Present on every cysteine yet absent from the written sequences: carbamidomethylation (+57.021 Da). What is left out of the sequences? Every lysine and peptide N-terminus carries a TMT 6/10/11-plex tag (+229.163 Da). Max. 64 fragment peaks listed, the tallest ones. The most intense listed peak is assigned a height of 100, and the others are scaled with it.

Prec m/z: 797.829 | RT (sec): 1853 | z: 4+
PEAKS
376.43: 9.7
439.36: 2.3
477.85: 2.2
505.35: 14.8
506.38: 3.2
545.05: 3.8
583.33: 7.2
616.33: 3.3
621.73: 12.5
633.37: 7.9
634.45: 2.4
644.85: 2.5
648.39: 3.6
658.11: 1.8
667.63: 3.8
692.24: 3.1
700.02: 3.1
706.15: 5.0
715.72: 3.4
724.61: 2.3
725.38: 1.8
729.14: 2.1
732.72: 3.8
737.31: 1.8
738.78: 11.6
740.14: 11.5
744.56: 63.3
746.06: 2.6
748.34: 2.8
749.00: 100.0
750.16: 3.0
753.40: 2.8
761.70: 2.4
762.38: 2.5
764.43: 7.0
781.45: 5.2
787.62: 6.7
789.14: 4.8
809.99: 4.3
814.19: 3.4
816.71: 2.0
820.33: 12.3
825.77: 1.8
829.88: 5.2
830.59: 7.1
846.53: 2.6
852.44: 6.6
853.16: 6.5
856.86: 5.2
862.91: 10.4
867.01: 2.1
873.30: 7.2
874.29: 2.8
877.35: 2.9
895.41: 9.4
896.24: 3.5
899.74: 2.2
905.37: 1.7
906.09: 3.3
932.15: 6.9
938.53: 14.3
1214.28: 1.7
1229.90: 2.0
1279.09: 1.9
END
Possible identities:
1. GFEEEHKDSDDDS[Phospho]S[Phospho]DDEQEK [50%]
2. GFEEEHKDS[Phospho]DDDS[Phospho]SDDEQEK [30%]
3. GFEEEHKDS[Phospho]DDDSS[Phospho]DDEQEK [20%]
The site of the modification is ambiguous.
Protein match: Splicing factor 3B subunit 2 (SF3B2, Q13435) | Organism: Homo sapiens | Neutral mass: 3187.287 Da
Labelled peaks, assuming the first:
376.43	y(1)
505.35	y(2)
506.38	y(2) iso1
621.73	b(12) 3+
633.37	y(3)
634.45	y(3) iso1
692.24	b(4)
744.56	y(14) 3+
762.38	y(4)
820.33	b(17)-H3PO4 3+
862.91	b(18)-H3PO4 3+
877.35	y(5)
895.41	b(18) 3+
932.15	b(12) 2+
938.53	b(19) 3+

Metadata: The sample derives from Homo sapiens. Conditions of this sample: strain: HEK293T; material: cells; extract: phosphopeptide enrichment (Fe-NTA); fraction: 2. The digesting enzyme was trypsin. MS/MS on Orbitrap Fusion Lumos, fragmentation by CID. The fragment scans are low resolution (about ±0.5 m/z).